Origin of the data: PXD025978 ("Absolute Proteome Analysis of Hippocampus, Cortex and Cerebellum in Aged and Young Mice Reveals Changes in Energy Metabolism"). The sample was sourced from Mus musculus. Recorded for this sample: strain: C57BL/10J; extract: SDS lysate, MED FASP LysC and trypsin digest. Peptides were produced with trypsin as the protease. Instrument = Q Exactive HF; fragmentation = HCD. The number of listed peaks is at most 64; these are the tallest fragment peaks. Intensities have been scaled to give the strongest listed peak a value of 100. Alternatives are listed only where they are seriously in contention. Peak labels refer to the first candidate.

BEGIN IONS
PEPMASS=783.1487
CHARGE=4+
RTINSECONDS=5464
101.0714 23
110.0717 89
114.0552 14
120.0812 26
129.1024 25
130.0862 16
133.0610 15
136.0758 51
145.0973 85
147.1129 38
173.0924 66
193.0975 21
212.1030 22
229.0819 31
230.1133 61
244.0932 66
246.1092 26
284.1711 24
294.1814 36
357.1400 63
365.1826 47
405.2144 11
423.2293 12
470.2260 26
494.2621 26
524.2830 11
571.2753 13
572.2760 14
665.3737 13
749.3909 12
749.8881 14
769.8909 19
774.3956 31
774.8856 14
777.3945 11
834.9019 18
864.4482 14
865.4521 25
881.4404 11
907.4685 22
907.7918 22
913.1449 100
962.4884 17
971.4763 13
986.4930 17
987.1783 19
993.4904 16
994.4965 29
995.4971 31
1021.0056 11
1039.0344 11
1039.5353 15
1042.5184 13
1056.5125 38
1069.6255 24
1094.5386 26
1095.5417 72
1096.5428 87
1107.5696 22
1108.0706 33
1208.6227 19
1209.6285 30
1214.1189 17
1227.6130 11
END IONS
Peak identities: 147.11 (y(1)), 284.17 (y(2)), 1069.63 (y(10)), 1039.03 (y(18)++), 1107.57 (y(19)++), 1214.12 (y(21)++), 913.14 (y(24)+++), 986.49 (y(26)+++), 173.09 (b(2)), 230.11 (b(3)), 129.10 (y(1)-H2O), 130.09 (y(1)-NH3), 212.10 (b(3)-H2O), 145.10 (a(2)), 524.28 (internal-PNVNV), 110.07 (imm(H)), 120.08 (imm(F)), 136.08 (imm(Y)), 1039.54 (y(18)++ M+1), 1108.07 (y(19)++ M+1)
Suggested sequence: TAGYPNVNVHNFTTSWRDGLAFNAIVHK
Est. probability: 90%
Modifications: none; Monoisotopic mass: 3128.5581 Da; Explained intensity: 41%; Bond coverage: 9 of 27; Species: Mus musculus; Precursor neutral mass: 3128.566 Da